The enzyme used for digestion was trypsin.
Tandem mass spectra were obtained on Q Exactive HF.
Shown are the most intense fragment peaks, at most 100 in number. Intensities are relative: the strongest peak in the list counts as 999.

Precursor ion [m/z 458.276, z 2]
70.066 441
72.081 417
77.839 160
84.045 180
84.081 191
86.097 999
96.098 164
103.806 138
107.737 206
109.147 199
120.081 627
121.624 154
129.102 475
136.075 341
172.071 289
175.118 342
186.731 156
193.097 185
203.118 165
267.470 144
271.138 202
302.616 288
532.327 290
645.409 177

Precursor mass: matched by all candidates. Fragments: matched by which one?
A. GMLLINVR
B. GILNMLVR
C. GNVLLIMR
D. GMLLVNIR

C, namely GNVLLIMR. Per candidate, the matched b and y ions number 1 for A, 1 for B, 5 for C and 1 for D.

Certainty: 95%
Fragment ions:
72.081 → imm(V)
86.097 → imm(L/I)
172.071 → b2
175.118 → y1
271.138 → b3
532.327 → y4
645.409 → y5